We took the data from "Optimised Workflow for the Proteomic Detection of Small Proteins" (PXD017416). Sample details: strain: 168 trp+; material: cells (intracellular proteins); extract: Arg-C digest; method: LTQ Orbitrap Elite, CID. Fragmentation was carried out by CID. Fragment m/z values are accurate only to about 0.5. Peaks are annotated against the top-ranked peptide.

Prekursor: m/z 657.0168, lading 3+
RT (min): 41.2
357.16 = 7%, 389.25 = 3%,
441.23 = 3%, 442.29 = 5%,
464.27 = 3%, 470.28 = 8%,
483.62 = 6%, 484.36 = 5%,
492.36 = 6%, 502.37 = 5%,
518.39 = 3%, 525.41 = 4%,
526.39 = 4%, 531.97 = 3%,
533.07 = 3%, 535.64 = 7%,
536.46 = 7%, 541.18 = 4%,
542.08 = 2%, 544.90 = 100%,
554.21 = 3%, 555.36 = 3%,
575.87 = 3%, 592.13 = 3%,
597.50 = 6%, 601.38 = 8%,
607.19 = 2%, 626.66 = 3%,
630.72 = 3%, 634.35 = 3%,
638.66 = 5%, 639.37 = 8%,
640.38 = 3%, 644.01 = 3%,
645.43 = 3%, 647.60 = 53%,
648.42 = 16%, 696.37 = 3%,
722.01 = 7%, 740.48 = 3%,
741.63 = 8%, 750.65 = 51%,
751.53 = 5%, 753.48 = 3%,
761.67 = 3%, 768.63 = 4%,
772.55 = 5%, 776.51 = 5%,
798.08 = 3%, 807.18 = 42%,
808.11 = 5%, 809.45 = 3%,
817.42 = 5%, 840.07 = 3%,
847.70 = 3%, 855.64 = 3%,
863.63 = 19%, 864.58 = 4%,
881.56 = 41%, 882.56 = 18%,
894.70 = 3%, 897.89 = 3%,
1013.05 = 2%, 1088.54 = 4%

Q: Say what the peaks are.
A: 544.90 [y9(2+)] | 750.65 [y13(2+)] | 807.18 [y14(2+)] | 881.56 [b9] | 863.63 [y15(2+)] | 882.56 [b9 isotope] | 470.28 [b5] | 741.63 [y13-H2O(2+)] | 601.38 [y10(2+)] | 357.16 [b4] | 722.01 [y12(2+)] | 1088.54 [y9] | 518.39 [y4] | 389.25 [y3]

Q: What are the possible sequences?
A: GGEIIGKLLPQSEEEITR
ID confidence: high

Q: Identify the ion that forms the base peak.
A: The annotation at m/z 544.90 is y9(2+), which stands for the last 9 residues (PQSEEEITR), charge 2+.

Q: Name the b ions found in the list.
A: b4, b5 and b9.

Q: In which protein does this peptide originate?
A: Fructose-1,6-bisphosphatase class 2 (glpX, Q03224), residues 225 to 242.